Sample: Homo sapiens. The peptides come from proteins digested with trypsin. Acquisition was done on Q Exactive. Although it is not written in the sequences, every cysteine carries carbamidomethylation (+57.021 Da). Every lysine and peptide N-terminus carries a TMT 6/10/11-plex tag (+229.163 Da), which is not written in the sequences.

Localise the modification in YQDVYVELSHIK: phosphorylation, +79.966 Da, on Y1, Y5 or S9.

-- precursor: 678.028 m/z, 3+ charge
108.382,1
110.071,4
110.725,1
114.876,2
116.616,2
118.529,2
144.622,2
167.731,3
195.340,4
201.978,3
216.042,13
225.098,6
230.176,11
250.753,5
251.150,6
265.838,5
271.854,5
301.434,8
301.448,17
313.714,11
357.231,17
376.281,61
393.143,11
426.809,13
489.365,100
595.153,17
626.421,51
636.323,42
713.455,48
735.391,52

The fragment evidence, b3 at 636.323 and b4 at 735.391, agrees with Y5 but not with Y1. There is a fit between y4^2 at 357.231 and y4 at 713.455 and Y5, and none between y4^2 at 357.231 and y4 at 713.455 and S9. Localized to Y5: YQDVY[Phospho]VELSHIK.

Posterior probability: 0.99
Identified fragments: 376.28 is y1, 489.37 is y2, 626.42 is y3, 313.71 is y3^2, 713.46 is y4, 357.23 is y4^2, 636.32 is b3, 735.39 is b4, 225.10 is int. SH, 251.15 is int. HI, 110.07 is imm. H, 216.04 is imm. Y(ph)